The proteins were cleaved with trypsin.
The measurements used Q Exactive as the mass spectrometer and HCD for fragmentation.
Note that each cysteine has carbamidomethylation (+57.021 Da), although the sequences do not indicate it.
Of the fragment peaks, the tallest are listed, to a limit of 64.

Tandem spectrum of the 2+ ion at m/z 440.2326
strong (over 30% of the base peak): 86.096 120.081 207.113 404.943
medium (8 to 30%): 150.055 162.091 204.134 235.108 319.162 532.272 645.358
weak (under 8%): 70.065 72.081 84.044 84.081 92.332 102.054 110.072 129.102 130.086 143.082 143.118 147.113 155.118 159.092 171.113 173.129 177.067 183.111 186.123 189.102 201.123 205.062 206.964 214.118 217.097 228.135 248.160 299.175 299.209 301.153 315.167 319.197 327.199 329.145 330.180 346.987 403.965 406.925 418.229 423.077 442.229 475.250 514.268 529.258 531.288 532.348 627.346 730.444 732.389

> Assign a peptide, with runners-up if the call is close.
FSLGGVN[+0.9840]GK (0.99)

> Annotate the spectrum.
147.113 (y1) | 204.134 (y2) | 319.162 (y3) | 418.229 (y4) | 475.250 (y5) | 532.272 (y6) | 645.358 (y7) | 732.389 (y8) | 235.108 (b2) | 129.102 (y1-H2O) | 130.086 (y1-NH3) | 186.123 (y2-H2O) | 301.153 (y3-H2O) | 217.097 (b2-H2O) | 330.180 (b3-H2O) | 207.113 (a2) | 143.118 (LG-CO internal) | 171.113 (LG internal) | 173.129 (SL-CO internal) | 183.111 (SL-H2O internal) | 201.123 (SL internal) | 214.118 (GGV internal) | 228.135 (LGG internal) | 315.167 (SLGG internal) | 329.145 (GGVN[+0.9840] internal) | 72.081 (imm. V) | 84.081 (imm. K-NH3) | 86.096 (imm. L/I) | 120.081 (imm. F)

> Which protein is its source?
Jacalin-related lectin 9 (JAL9, F4IB95, Arabidopsis thaliana), residues 135 to 143; number of other genes with the same peptide: 9.

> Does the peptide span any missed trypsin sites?
Count: 0.